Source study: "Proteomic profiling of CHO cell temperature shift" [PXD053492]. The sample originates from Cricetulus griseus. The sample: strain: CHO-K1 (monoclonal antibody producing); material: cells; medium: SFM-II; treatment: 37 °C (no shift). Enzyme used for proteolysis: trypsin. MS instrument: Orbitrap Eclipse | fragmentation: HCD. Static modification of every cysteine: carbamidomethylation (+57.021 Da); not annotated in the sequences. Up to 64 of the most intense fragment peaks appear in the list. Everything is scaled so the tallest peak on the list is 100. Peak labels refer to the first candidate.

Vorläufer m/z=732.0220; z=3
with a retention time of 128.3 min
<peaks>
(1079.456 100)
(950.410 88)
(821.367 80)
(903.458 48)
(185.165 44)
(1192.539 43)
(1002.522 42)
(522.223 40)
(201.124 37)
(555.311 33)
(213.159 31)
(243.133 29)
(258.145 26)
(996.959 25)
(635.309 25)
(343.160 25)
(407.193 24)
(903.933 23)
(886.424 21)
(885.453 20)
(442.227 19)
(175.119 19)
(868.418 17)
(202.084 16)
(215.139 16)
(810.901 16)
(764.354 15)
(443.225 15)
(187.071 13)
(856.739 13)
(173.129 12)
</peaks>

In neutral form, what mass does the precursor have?
That works out to 2193.044 Da: (m/z − 1.00728) × 3.

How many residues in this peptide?
19 residues.

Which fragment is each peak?
407.19 (y3 +MEK) | 522.22 (y4 +D) | 635.31 (y5 +L) | 764.35 (y6 +E) | 821.37 (y7 +G) | 950.41 (y8 +E) | 1079.46 (y9 +E) | 1192.54 (y10 +L) | 213.16 (b2 +VI) | 442.23 (b4 +ND) | 555.31 (b5 +I) | 903.46 (b8 +FSN) | 1002.52 (b9 +V) | 258.15 (y2-H2O) | 868.42 (y15-NH3++) | 885.45 (b8-H2O) | 886.42 (b8-NH3) | 185.17 (a2) | 187.07 (internal EG) | 215.14 (internal LE-CO) | 243.13 (internal LE) | 343.16 (internal IND)

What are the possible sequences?
VINDIFSNVLEEGELDMEK (confidence 99%)

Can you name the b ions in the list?
b2, b4, b5, b8 and b9.

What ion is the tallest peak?
Ion: y9. m/z: 1079.456. Corresponds to the last 9 residues (EEGELDMEK), charge 1+.

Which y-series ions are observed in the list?
y3, y4, y5, y6, y7, y8, y9 and y10.

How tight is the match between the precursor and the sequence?
Theoretical m/z = 732.0243, thus error = -3.2 ppm.